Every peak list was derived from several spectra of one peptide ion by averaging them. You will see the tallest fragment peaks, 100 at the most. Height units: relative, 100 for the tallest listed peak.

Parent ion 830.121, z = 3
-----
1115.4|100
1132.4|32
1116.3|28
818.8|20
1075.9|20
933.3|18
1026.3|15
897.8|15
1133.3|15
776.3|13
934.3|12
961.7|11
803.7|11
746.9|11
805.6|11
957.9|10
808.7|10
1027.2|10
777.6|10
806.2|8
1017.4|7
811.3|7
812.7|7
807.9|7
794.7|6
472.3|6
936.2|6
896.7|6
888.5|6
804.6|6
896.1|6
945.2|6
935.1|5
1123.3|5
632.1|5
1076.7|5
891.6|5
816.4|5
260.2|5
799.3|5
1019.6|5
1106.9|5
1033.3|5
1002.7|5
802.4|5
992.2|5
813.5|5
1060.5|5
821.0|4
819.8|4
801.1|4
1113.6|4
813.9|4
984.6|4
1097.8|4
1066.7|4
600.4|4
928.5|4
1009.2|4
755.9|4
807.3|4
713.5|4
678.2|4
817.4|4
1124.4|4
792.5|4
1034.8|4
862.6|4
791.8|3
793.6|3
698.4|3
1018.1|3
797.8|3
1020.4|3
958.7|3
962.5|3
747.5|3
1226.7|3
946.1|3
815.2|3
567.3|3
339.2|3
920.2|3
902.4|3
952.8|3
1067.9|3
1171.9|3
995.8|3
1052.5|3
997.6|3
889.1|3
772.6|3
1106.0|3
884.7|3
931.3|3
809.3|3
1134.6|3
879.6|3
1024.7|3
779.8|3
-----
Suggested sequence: PQLVEMIADHQIETGLLKPDLK, probability 99%
PTMs: none
Elemental formula: C111H186N28O34S
Calculated mass: 2487.3407 Da
Bonds covered: 15 of 21
Protein: Electrogenic sodium bicarbonate cotransporter 1 (Slc4a4, Q9JI66)
Residues: 180-201
Fragment annotation: b20++ = 1115.4 | y20++ = 1132.4 | y19++ = 1075.9 | y18++ = 1026.3 | y17++ = 961.7 | b14++ = 803.7 | y13++ = 746.9 | y4 = 472.3 | y2 = 260.2 | y10 = 1113.6 | y9 = 984.6 | y5 = 600.4 | y6 = 713.5 | b6 = 698.4 | y11 = 1226.7 | b5 = 567.3 | b3 = 339.2 | b9 = 997.6 | b10 = 1134.6

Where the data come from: Species sampled: Rattus norvegicus. Frag. method: CID. Fragment masses are of low resolution, good to about 0.5 m/z.